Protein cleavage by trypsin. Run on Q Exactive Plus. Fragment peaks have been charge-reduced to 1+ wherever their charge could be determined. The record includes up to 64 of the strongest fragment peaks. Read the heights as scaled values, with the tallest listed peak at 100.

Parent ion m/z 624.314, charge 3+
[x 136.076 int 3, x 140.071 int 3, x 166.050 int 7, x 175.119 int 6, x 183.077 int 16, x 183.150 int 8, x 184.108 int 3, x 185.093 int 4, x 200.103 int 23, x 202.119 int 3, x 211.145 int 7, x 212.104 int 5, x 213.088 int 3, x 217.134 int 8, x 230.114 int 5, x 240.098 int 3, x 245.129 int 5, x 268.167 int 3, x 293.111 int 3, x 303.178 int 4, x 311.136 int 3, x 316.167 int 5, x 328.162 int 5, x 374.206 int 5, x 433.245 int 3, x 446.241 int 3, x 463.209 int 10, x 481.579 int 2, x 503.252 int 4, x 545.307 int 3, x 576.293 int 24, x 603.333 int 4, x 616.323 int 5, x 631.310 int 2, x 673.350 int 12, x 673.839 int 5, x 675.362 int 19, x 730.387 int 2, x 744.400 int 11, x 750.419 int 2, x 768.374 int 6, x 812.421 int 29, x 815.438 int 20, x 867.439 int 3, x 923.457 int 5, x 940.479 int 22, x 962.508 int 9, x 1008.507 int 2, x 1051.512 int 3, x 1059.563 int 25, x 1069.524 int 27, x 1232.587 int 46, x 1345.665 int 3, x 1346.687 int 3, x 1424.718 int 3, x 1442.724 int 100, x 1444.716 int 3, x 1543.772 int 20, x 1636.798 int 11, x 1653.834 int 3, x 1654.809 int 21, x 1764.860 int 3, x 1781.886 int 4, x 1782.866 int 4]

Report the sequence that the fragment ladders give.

A neutral mass of 1869.920 Da follows from the precursor at m/z 624.314 with charge 3+.

From a start of water plus a proton (19.018), the y ions read from the C-terminal end:
y1 175.119: +156.101 = R
y? 303.178: +128.059 = tentatively Q, or A + G, order unknown
y? 463.209: +160.031 = C(+57.02)
y? 576.293: +113.084 = L/I
y? 675.362: +99.069 = V
y? 812.421: +137.059 = H
y? 940.479: +128.058 = Q
y? 1069.524: +129.045 = E
y? 1232.587: +163.063 = Y
y? 1345.665: +113.078 = L/I
y? 1442.724: +97.059 = P
y? 1543.772: +101.048 = T
Remainder from the last y ion to MH+: 327.16 = a gap, not read here

b ions: N-terminus first, starting mass one proton (1.007):
b2 200.103: +199.096 = tentatively A + Q, order unknown
b3 328.162: +128.059 = Q

So far the sequence reads {199.096}QTPLYEQHVLC[Carbamidomethyl]{128.059}R, with masses in place of the unread parts. Each L may be isoleucine.

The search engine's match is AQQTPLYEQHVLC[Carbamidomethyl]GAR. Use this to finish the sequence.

The gap of 199.096 is AQ, calculated 199.096.
The gap of 128.059 is GA, calculated 128.059.
Peptide mass: 1869.916 Da (calculated).

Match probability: 99%
Explained peaks:
  136.076 imm. Y
  175.119 y(1)
  183.077 b(2)-NH3
  183.150 int. PL-CO
  200.103 b(2)
  202.119 int. QT-CO
  211.145 int. PL
  212.104 int. QT-H2O
  230.114 int. QT
  293.111 int. YE
  303.178 y(3)
  311.136 b(3)-NH3
  328.162 b(3)
  374.206 int. PLY
  463.209 y(4)
  503.252 int. PLYE
  576.293 y(5)
  631.310 int. PLYEQ
  675.362 y(6)
  768.374 int. PLYEQH
  812.421 y(7)
  923.457 y(8)-NH3
  940.479 y(8)
  1051.512 y(9)-H2O
  1069.524 y(9)
  1232.587 y(10)
  1345.665 y(11)
  1346.687 y(11) isotope
  1424.718 y(12)-H2O
  1442.724 y(12)
  1543.772 y(13)
  1653.834 y(14)-H2O
  1654.809 y(14)-NH3
  1781.886 y(15)-H2O
  1782.866 y(15)-NH3